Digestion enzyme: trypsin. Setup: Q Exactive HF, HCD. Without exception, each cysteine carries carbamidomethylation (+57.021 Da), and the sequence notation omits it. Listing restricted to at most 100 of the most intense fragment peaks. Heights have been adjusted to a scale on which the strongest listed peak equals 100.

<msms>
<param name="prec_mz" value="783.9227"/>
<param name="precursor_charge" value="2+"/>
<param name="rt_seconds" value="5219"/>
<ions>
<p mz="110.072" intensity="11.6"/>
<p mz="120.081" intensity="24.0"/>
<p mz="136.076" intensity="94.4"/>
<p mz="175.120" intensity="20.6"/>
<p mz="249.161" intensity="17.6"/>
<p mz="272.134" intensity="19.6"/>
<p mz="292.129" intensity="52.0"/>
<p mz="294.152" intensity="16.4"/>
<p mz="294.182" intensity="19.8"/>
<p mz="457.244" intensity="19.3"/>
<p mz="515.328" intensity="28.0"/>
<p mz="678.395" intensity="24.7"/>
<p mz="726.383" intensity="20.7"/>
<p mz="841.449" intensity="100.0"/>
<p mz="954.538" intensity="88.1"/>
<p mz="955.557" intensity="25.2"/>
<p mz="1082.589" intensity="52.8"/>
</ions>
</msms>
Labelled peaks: 175.120: y1, 515.328: y4, 678.395: y5, 841.449: y6, 954.538: y7, 1082.589: y8, 726.383: b6, 272.134: y2-17, 294.182: a3, 292.129: int. YQ, 136.076: Y immonium
Plausible peptides:
1. [-17.0265]-QPLYQLYYLLNR [0.99]
Mods: cyclisation to pyroglutamate on the N-terminus
Formula: C76H111N17O19
Monoisotopic mass: 1565.8242 Da
Precursor error: +4.2 ppm
Matched intensity: 82%